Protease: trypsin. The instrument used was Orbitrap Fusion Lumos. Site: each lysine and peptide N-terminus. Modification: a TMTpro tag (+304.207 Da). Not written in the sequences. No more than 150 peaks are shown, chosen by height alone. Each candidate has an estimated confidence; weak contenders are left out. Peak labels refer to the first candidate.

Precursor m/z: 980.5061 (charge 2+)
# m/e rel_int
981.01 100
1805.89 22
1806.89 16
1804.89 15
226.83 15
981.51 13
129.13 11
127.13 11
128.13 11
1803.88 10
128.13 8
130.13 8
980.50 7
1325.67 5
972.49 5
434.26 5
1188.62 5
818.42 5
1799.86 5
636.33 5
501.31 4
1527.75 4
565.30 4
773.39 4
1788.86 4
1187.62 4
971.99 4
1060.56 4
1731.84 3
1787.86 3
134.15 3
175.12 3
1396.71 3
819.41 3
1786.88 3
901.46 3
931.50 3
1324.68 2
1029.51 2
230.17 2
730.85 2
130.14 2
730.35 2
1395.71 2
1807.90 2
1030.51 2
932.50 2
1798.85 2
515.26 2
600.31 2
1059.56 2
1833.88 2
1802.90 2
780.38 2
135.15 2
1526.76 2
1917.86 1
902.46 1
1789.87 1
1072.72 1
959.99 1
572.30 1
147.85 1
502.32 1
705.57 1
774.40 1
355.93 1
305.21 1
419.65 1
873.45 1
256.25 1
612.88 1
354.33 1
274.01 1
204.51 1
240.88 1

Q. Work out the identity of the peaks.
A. 175.12 is y_1, 501.31 is y_4, 818.42 is y_7, 931.50 is y_8, 1059.56 is y_9, 1187.62 is y_10, 1324.68 is y_11, 1395.71 is y_12, 1526.76 is y_13, 434.26 is b_1, 565.30 is b_2, 636.33 is b_3, 773.39 is b_4, 901.46 is b_5, 1029.51 is b_6, 600.31 is b_8++, 730.35 is b_10++, 971.99 is precursor-NH3++, 980.50 is precursor++, 305.21 is tag ion, 127.13 is reporter, 128.13 is reporter, 128.13 is reporter, 129.13 is reporter, 130.13 is reporter, 130.14 is reporter, 134.15 is reporter, 135.15 is reporter, 502.32 is y_4 isotope, 730.85 is b_10++ isotope, 774.40 is b_4 isotope, 902.46 is b_5 isotope, 932.50 is y_8 isotope, 972.49 is precursor-NH3++ isotope, 1030.51 is b_6 isotope, 1188.62 is y_10 isotope, 1396.71 is y_12 isotope

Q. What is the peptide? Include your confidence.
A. EMAHQQIGMEVLNR (99%)